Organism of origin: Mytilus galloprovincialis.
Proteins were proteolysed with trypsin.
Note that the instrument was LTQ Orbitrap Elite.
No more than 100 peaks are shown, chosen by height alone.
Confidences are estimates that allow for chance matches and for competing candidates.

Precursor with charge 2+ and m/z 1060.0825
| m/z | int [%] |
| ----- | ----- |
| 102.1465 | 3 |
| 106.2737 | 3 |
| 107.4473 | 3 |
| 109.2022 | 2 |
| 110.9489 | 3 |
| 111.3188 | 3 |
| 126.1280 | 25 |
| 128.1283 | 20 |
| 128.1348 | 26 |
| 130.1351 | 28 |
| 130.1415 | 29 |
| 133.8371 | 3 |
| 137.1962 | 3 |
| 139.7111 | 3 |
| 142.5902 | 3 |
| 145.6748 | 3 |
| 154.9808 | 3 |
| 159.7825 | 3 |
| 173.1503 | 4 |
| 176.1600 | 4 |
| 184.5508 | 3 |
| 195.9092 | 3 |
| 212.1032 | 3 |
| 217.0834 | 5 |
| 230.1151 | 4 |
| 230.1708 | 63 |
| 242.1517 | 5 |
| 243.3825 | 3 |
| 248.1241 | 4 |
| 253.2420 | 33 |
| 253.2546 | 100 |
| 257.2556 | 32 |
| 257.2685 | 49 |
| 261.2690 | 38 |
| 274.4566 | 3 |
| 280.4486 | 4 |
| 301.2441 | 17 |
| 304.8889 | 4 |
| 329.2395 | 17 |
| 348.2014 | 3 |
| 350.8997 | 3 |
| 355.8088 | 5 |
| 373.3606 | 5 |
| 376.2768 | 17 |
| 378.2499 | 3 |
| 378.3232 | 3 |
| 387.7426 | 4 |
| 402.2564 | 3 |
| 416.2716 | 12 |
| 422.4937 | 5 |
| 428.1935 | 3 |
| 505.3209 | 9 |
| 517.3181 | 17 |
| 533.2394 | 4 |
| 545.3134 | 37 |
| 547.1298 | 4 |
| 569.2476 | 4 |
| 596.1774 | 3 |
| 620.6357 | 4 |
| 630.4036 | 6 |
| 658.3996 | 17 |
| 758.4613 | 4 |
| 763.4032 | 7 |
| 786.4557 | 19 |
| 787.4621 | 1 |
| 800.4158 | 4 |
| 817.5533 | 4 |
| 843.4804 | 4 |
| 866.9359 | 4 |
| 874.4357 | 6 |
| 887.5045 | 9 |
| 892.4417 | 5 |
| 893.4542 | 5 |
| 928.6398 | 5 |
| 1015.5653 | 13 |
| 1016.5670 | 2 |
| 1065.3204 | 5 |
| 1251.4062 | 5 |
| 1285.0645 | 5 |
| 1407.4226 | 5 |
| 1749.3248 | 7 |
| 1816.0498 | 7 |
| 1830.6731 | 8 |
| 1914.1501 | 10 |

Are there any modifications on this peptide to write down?
Yep: a TMT 6/10/11-plex tag on the N-terminus and a TMT 6/10/11-plex tag on K14.

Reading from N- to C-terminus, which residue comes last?
Lysine, written K.

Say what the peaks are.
[(376.2768, "y1 +K[+229.1629]"), (505.3209, "y2 +E"), (763.4032, "y4 +EE"), (892.4417, "y5 +E"), (329.2395, "b1 +[+229.1629]-V"), (416.2716, "b2 +S"), (545.3134, "b3 +E"), (658.3996, "b4 +I"), (786.4557, "b5 +Q"), (887.5045, "b6 +T"), (1015.5653, "b7 +Q"), (874.4357, "y5-18"), (301.2441, "a1"), (517.3181, "a3"), (630.4036, "a4"), (758.4613, "a5"), (230.1708, "whole tag"), (126.1280, "reporter"), (128.1283, "reporter"), (128.1348, "reporter"), (130.1351, "reporter"), (130.1415, "reporter"), (787.4621, "b5+i"), (1016.5670, "b7+i")]

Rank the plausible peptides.
1. [+229.1629]-VSEIQTQLVEEEEK[+229.1629]: very strong

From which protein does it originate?
Myosin heavy chain (MGAL_10B062845, A0A8B6EPW8), residues 533 to 546.

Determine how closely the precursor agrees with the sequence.
The calculated m/z comes out at 1060.0804, for an error of +2.0 ppm.